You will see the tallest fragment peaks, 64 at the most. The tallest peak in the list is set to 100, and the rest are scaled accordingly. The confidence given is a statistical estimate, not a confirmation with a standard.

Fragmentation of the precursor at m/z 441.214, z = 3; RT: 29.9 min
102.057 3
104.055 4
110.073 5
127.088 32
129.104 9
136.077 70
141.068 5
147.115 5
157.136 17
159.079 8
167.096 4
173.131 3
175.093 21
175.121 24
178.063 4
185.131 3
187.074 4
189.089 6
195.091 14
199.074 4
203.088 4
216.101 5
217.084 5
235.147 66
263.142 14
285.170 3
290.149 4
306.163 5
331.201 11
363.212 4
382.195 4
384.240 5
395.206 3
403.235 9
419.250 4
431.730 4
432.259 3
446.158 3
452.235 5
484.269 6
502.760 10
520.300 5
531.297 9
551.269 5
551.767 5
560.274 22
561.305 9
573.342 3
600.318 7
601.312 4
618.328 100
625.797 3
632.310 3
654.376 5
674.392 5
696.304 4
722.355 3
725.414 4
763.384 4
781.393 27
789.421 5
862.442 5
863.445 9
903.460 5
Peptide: AMDTNDIEKER
Estimated confidence: 99%
Next best: none close
PTMs: none
Molecular formula: C52H88N16O22S
Matched intensity: 20%
Cleavages seen: 9 of 10
Identified fragments:
175.121 y1
432.259 y3
561.305 y4
674.392 y5
789.421 y6
903.460 y7
452.235 y7^2
502.760 y8^2
560.274 y9^2
625.797 y10^2
203.088 b2
551.269 y9-H2O^2
551.767 y9-NH3^2
175.093 a2
102.057 imm(E)
104.055 imm(M)
Another precursor seems to contribute: VYSQLDR, 2+, precursor 440.74. Ions: b2 263.142, y2 290.149, y3 403.235, y4 531.297, y5 618.328, y6 781.393

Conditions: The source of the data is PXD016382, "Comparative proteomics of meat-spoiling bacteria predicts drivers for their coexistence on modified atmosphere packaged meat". Conditions of this sample: material: bacterial cells; medium: meat simulation medium; time: exponential growth phase. Proteins were digested with trypsin. Instrument: Q Exactive HF-X; fragmentation: HCD.